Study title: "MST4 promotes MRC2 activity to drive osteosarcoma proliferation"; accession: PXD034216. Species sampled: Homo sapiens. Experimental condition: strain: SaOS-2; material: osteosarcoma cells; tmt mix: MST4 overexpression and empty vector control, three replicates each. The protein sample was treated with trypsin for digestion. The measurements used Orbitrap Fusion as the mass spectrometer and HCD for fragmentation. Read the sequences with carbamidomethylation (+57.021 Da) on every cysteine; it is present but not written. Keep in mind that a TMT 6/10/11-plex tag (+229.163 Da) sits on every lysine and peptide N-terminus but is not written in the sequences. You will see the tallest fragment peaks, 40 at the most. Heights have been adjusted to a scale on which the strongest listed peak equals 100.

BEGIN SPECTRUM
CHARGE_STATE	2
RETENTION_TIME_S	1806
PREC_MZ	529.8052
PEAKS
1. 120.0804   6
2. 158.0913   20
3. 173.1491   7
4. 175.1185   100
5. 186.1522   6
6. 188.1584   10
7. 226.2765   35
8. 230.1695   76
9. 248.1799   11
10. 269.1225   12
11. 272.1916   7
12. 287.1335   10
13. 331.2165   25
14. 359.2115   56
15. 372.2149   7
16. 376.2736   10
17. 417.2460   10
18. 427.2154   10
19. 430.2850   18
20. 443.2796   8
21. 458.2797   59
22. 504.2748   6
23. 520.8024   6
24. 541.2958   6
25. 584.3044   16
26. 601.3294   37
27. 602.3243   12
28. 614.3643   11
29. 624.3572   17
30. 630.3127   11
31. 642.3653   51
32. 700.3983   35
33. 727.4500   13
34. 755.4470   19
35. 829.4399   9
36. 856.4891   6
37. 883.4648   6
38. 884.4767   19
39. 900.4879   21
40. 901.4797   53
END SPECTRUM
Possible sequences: {"EVPSLER": 0.99}
Calculated monoisotopic mass: 1057.5971 Da; Error: -1.1 ppm; Share of listed intensity explained: 68%; From protein: Disks large-associated protein 5 (DLGAP5, Q15398); Position in protein: 412-418; Protein's organism: Homo sapiens; Neutral mass: 1057.596 Da; Residues whose order the peaks leave open: none
Ion assignments: 158.0913 = y1-NH3; 175.1185 = y1; 230.1695 = cleaved tag; 287.1335 = y2-NH3; 331.2165 = a1; 359.2115 = b1; 417.2460 = y3; 427.2154 = PSLE internal; 430.2850 = a2; 458.2797 = b2; 504.2748 = y4; 520.8024 = parent-H2O 2+; 584.3044 = y5-NH3; 601.3294 = y5; 624.3572 = b4-H2O; 642.3653 = b4; 700.3983 = y6; 727.4500 = a5; 755.4470 = b5